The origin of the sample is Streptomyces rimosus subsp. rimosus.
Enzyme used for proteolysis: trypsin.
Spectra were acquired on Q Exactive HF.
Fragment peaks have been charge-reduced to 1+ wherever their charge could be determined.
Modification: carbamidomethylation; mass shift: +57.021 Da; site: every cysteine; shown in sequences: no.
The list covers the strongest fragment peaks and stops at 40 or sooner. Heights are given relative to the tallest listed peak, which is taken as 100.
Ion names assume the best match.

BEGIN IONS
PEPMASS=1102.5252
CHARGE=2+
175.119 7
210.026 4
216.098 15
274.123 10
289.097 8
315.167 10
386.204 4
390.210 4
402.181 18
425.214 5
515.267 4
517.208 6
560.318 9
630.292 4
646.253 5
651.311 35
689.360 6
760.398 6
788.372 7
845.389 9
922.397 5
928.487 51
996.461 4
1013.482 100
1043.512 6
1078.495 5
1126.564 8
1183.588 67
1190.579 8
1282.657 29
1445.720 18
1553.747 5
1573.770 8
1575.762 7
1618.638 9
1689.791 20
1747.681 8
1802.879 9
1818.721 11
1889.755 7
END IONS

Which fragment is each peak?
y1 +R 175.119 | y3 +SY 425.214 | y5 +PE 651.311 | y6 +H 788.372 | y7 +G 845.389 | y9 +PA 1013.482 | y10 +L 1126.564 | y11 +G 1183.588 | y12 +V 1282.657 | y13 +Y 1445.720 | y15 +DE 1689.791 | y16 +L 1802.879 | b2 +IC 274.123 | b3 +Q 402.181 | b4 +L 515.267 | b5 +D 630.292 | b7 +EY 922.397 | b9 +VG 1078.495 | b14 1553.747 | y9-NH3 996.461 | internal-CQ 289.097 | internal-CQLD 517.208

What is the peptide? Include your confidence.
* ICQLDEYVGLPAGHPESYR - 99%

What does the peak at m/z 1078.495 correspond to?
m/z 1078.495 = b9; the first 9 residues (ICQLDEYVG), charge 1+.

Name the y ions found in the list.
y1, y3, y5, y6, y7, y9, y10, y11, y12, y13, y15 and y16.